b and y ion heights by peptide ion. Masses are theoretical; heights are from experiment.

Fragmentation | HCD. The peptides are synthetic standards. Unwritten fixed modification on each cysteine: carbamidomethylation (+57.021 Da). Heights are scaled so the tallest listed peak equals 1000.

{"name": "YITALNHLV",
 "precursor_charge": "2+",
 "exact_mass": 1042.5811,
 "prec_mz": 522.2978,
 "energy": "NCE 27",
 "mzs": [118.086, 231.170, 277.155, 333.700, 368.229, 378.202, 384.224, 407.216, 440.766, 449.239, 463.758, 482.272, 562.324, 595.356, 666.393, 767.441, 813.425, 880.525, 926.509],
 "intensities": [14, 16, 290, 2, 58, 63, 35, 9, 19, 18, 9, 63, 6, 111, 138, 1000, 17, 53, 7],
 "ann": ["y1", "y2", "b2", "y6^2", "y3", "b3", "y7^2", "b7^2", "y8^2", "b4", "b8^2", "y4", "b5", "y5", "y6", "y7", "b7", "y8", "b8"]}

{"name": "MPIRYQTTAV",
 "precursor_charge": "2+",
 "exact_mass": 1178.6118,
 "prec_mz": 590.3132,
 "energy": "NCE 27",
 "mzs": [118.086, 189.123, 229.101, 290.171, 342.185, 391.219, 395.207, 445.731, 496.255, 498.286, 524.793, 531.774, 661.349, 682.341, 789.408, 838.442, 890.455, 951.526, 991.503, 1048.579, 1062.540],
 "intensities": [352, 858, 47, 172, 94, 138, 183, 294, 526, 164, 374, 389, 113, 25, 634, 183, 640, 267, 1000, 789, 709],
 "ann": ["y1", "y2", "b2", "y3", "b3", "y4", "b6^2", "b7^2", "b8^2", "b4", "y9^2", "b9^2", "b5", "y6", "b6", "y7", "b7", "y8", "b8", "y9", "b9"]}

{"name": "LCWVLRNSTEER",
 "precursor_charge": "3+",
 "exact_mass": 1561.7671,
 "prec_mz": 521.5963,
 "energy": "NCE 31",
 "mzs": [175.119, 274.122, 304.162, 414.731, 433.204, 446.218, 460.201, 502.760, 534.252, 552.294, 621.284, 645.333, 725.349, 735.327, 942.498],
 "intensities": [43, 120, 81, 4, 7, 31, 14, 84, 12, 188, 9, 1000, 496, 22, 3],
 "ann": ["y1", "b2", "y2", "b6^2", "y3", "y7^2", "b3", "y8^2", "y4", "y9^2", "y5", "y10^2", "y11^2", "y6", "b7"]}

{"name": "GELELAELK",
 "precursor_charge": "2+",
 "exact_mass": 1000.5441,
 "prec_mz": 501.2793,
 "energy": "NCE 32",
 "mzs": [147.113, 187.071, 260.197, 287.184, 300.155, 351.705, 389.239, 408.247, 429.198, 460.277, 542.282, 573.361, 613.319, 702.403, 742.362, 815.487],
 "intensities": [165, 916, 489, 11, 207, 3, 179, 55, 65, 509, 9, 1000, 8, 943, 5, 756],
 "ann": ["y1", "b2", "y2", "y5^2", "b3", "y6^2", "y3", "y7^2", "b4", "y4", "b5", "y5", "b6", "y6", "b7", "y7"]}

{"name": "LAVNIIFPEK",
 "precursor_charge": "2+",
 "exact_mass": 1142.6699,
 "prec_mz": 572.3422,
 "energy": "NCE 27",
 "mzs": [147.113, 185.128, 284.197, 373.208, 398.240, 430.747, 480.282, 511.324, 520.277, 624.408, 633.361, 746.445, 771.476, 860.488, 959.556, 1030.593],
 "intensities": [143, 940, 246, 753, 262, 29, 170, 218, 719, 84, 769, 417, 33, 1000, 704, 277],
 "ann": ["y1", "b2", "b3", "y3", "b4", "y7^2", "y8^2", "b5", "y4", "b6", "y5", "y6", "b7", "y7", "y8", "y9"]}

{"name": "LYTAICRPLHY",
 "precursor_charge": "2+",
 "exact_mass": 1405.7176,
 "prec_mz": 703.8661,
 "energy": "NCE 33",
 "mzs": [182.081, 277.155, 319.140, 378.202, 423.208, 432.224, 439.731, 449.239, 479.750, 488.258, 515.269, 529.277, 565.792, 613.329, 647.324, 685.378, 845.409, 878.455, 958.493, 975.508, 1029.530, 1088.592, 1130.578, 1293.641],
 "intensities": [92, 448, 351, 205, 14, 38, 12, 82, 68, 18, 117, 113, 309, 94, 183, 129, 630, 101, 524, 64, 570, 299, 1000, 140],
 "ann": ["y1", "b2", "y2", "b3", "y6^2", "y3", "b7^2", "b4", "y7^2", "b8^2", "y8^2", "y4", "y9^2", "b10^2", "y10^2", "y5", "y6", "b7", "y7", "b8", "y8", "b9", "y9", "y10"]}